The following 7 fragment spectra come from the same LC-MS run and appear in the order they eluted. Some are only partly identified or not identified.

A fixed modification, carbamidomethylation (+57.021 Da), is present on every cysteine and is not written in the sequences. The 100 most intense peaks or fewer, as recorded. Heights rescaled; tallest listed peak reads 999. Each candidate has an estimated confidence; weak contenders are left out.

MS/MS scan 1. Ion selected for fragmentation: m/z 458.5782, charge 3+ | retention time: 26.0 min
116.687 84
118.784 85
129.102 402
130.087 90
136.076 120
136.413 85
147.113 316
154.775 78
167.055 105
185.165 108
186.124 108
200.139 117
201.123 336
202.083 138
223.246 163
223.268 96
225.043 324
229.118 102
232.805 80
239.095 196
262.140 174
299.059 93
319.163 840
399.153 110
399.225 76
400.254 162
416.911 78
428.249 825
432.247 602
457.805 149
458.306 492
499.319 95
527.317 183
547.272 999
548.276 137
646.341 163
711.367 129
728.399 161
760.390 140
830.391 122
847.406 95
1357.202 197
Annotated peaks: 147.113 y1+, 262.140 y2+, 319.163 y3+, 432.247 y4+, 547.272 y5+, 646.341 y6+, 760.390 y7+, 847.406 y8+, 186.124 b2+, 428.249 b4+, 527.317 b5+, 728.399 b7+, 129.102 y1-H2O+, 130.087 y1-NH3+, 830.391 y8-NH3+, 711.367 b7-NH3+, 400.254 a4+, 201.123 internal DI-CO, 202.083 internal SN, 229.118 internal DI, 399.225 internal GELV, 548.276 y5+ 13C
Call: KGELVSNVDIGDK
Estimated confidence: 99%
Alternatives: none
Chemical formula: C58H100N16O22
Precursor error: -5.1 ppm
Matched intensity: 69%
Source protein: alcohol dehydrogenase (SMACR_05994, A0A8S8ZUQ5)
Taxon: Sordaria macrospora
Measured neutral mass: 1372.713 Da

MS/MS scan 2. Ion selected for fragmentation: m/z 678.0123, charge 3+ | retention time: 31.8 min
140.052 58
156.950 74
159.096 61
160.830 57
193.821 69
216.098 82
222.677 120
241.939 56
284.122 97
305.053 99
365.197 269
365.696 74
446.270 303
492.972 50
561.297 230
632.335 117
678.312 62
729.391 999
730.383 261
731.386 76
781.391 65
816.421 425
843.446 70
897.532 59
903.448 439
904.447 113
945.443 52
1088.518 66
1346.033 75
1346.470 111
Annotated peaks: 446.270 y4+, 561.297 y5+, 632.335 y6+, 729.391 y7+, 365.197 y7++, 816.421 y8+, 903.448 y9+, 1088.518 y11+, 730.383 b7+, 843.446 b8+, 216.098 internal TN, 284.122 internal PAD, 365.696 y7++ 13C, 731.386 b7+ 13C, 904.447 y9+ 13C
Call: LKDTASNLTNASSPADLASR
Estimated confidence: 90%
Alternatives: none
Chemical formula: C83H142N26O33
Precursor error: -4.0 ppm
Matched intensity: 77%
Source protein: LEA domain protein (SMACR_05938, A0A8S8ZK75)
Taxon: Sordaria macrospora
Measured neutral mass: 2031.015 Da

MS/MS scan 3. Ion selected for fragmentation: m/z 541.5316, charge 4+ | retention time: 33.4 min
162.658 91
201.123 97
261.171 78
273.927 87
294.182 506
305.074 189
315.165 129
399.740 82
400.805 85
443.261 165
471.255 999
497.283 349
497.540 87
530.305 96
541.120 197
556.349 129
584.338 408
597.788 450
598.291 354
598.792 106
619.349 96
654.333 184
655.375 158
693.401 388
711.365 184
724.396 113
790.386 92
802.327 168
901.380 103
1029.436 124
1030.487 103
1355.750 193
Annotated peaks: 294.182 y2+, 597.788 y10++, 654.333 y11++, 790.386 y14++, 315.165 b3+, 471.255 b5+, 584.338 b6+, 655.375 b7+, 724.396 b8-H2O+, 443.261 a5+, 201.123 internal LS, 598.291 y10++ 13C, 598.792 y10++ 13C2
Call: KGEGVIASNLSANRDEEVFK
Estimated confidence: 90%
Alternatives: none
Chemical formula: C92H151N27O33
Precursor error: +0.2 ppm
Matched intensity: 57%
Source protein: Cytochrome P450 55A2 (SMACR_06378, A0A8S8ZM84)
Taxon: Sordaria macrospora
Measured neutral mass: 2162.097 Da

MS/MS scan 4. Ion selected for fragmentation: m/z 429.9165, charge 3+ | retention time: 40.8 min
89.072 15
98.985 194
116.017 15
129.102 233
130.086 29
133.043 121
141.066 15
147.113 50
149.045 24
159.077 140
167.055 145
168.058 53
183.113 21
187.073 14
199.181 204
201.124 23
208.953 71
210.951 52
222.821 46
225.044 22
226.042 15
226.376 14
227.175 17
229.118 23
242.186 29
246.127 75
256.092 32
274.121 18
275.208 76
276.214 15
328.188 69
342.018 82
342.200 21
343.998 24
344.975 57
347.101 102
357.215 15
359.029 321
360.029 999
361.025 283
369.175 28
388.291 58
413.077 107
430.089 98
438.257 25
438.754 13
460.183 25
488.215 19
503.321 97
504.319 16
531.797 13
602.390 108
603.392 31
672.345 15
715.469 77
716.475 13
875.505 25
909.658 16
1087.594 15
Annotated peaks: 147.113 y1+, 275.208 y2+, 388.291 y3+, 503.321 y4+, 602.390 y5+, 715.469 y6+, 875.505 y7+, 438.257 y7++, 227.175 b2+, 342.200 b3+, 129.102 y1-H2O+, 130.086 y1-NH3+, 199.181 a2+, 133.043 C(cam) immonium, 276.214 y2+ 13C, 603.392 y5+ 13C, 716.475 y6+ 13C
Call: LIDACLVDLKK
Estimated confidence: 99%
Alternatives: none
Chemical formula: C57H102N14O17S
Precursor error: +0.7 ppm
Matched intensity: 26%
Source protein: Malate dehydrogenase (SMACR_08400, A0A8S8ZBS2)
Taxon: Sordaria macrospora
Measured neutral mass: 1286.728 Da

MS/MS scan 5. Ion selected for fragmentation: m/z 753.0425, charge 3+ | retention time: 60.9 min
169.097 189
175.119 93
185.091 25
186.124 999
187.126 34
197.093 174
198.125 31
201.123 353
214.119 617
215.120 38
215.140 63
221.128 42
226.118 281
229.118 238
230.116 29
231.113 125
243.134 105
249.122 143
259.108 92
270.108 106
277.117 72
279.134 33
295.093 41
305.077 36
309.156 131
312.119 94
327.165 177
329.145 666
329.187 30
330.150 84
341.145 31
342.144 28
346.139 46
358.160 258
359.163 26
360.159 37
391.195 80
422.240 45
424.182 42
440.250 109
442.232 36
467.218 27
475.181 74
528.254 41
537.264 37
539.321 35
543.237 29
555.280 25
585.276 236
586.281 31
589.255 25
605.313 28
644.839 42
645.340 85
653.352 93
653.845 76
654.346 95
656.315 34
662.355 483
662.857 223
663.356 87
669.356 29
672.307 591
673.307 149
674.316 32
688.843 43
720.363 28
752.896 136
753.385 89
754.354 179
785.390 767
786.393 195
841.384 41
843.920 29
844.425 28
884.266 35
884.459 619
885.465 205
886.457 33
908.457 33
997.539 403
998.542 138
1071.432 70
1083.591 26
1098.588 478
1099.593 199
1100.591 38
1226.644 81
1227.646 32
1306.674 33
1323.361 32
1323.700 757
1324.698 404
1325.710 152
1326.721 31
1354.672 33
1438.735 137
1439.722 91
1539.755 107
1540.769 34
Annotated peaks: 175.119 y1+, 391.195 y3+, 528.254 y4+, 585.276 y5+, 672.307 y6+, 785.390 y7+, 884.459 y8+, 997.539 y9+, 1098.588 y10+, 1226.644 y11+, 1323.700 y12+, 662.355 y12++, 1438.735 y13+, 1539.755 y14+, 843.920 y15++, 908.457 y16++, 214.119 b2+, 329.145 b3+, 442.232 b4+, 605.313 y11-NH3++, 1306.674 y12-NH3+, 653.352 y12-H2O++, 653.845 y12-NH3++, 197.093 b2-NH3+, 312.119 b3-NH3+, 186.124 a2+, 198.125 internal PQ-CO, 201.123 internal IS, 215.140 internal TL, 221.128 internal FT-CO, 226.118 internal PQ, 229.118 internal DI, 230.116 internal QT, 231.113 internal FT-H2O, 243.134 internal IE, 249.122 internal FT, 259.108 internal EF-H2O, 277.117 internal EF, 309.156 internal PQT-H2O, 327.165 internal PQT, 341.145 internal DPQ, 358.160 internal DIE, 440.250 internal PQTL, 539.321 internal PQTLV, 187.126 a2+ 13C, 215.120 b2+ 13C, 330.150 b3+ 13C, 359.163 internal DIE 13C, 586.281 y5+ 13C, 654.346 y12-NH3++ 13C, 662.857 y12++ 13C, 663.356 y12++ 13C2, 673.307 y6+ 13C, 674.316 y6+ 13C2, 786.393 y7+ 13C, 844.425 y15++ 13C, 885.465 y8+ 13C, 998.542 y9+ 13C, 1099.593 y10+ 13C, 1100.591 y10+ 13C2, 1227.646 y11+ 13C, 1324.698 y12+ 13C, 1325.710 y12+ 13C2, 1326.721 y12+ 13C3, 1540.769 y14+ 13C
Call: NVDIEFTDPQTLVISGHSER
Estimated confidence: 99%
Alternatives: none
Chemical formula: C97H153N27O35
Precursor error: +1.5 ppm
Matched intensity: 87%
Source protein: SHSP domain-containing protein (SMACR_09240, A0A8S8ZPG0)
Taxon: Sordaria macrospora
Measured neutral mass: 2256.106 Da

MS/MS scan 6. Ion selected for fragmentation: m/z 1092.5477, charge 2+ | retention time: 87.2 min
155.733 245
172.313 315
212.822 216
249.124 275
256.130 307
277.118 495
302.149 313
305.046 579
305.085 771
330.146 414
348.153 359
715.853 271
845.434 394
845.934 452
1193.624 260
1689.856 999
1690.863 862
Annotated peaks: 1193.624 y10+, 1689.856 y15+, 845.434 y15++, 277.118 b2+, 348.153 b3+, 330.146 b3-H2O+, 249.124 a2+, 256.130 internal PGT, 302.149 internal FPG, 845.934 y15++ 13C, 1690.863 y15+ 13C
Call: EFAFPGTLQEFDIQATLEK
Estimated confidence: 60%
Alternatives: none
Measured neutral mass: 2183.081 Da

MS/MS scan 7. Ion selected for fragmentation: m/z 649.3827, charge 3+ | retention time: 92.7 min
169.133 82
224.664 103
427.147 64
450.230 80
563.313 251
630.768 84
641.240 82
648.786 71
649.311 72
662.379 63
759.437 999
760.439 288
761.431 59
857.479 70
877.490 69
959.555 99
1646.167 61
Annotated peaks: 450.230 y4+, 563.313 y5+, 662.379 y6+, 759.437 y7+, 959.555 y9+, 760.439 y7+ 13C
Call: AATFVILSALSIPVISTSR
Estimated confidence: 90%
Alternatives: none
Chemical formula: C89H152N22O26
Precursor error: +0.7 ppm
Matched intensity: 69%
Source protein: Eukaryotic translation initiation factor 3 subunit A (TIF32, A0A8S8ZVP5)
Taxon: Sordaria macrospora
Measured neutral mass: 1945.126 Da

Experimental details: The sample originates from Sordaria macrospora. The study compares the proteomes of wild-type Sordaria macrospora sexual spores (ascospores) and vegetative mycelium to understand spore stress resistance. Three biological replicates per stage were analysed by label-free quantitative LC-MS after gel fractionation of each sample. Recorded for this sample: genotype: wild type; medium: SWG medium. Proteins were cut into peptides with trypsin. Acquired on Q Exactive HF with HCD.